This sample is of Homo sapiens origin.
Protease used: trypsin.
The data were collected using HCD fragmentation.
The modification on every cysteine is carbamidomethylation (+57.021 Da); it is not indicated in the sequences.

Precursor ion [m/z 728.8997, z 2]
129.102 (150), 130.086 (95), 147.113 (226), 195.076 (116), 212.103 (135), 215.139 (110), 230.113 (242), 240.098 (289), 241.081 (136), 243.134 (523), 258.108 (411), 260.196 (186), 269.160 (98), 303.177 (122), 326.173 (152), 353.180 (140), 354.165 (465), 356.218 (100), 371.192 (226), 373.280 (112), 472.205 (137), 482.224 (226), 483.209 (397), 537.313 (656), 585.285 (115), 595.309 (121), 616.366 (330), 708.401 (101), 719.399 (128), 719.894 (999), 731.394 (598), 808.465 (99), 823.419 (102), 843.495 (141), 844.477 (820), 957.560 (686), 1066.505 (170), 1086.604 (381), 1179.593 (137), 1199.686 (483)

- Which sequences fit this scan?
  QELELLN(deam)NELLK [very high, 98%]

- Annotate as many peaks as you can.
  129.102 (y1-H2O), 130.086 (y1-NH3), 147.113 (y1), 215.139 (internal EL-CO), 230.113 (a2), 240.098 (b2-H2O), 241.081 (b2-NH3), 243.134 (internal EL), 258.108 (b2), 260.196 (y2), 353.180 (b3-H2O), 354.165 (b3-NH3), 356.218 (internal LEL), 371.192 (b3), 373.280 (y3), 472.205 (internal LN(deam)NE), 482.224 (b4-H2O), 483.209 (b4-NH3), 595.309 (b5-H2O), 616.366 (y5), 719.894 (prec-H2O(2+)), 731.394 (y6), 823.419 (b7-H2O), 844.477 (y7), 957.560 (y8), 1066.505 (b9-H2O), 1086.604 (y9), 1179.593 (b10-H2O), 1199.686 (y10)

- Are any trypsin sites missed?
  Zero.

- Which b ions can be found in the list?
  b2 and b3.

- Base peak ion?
  m/z 719.894 = prec-H2O(2+); the whole peptide after loss of water.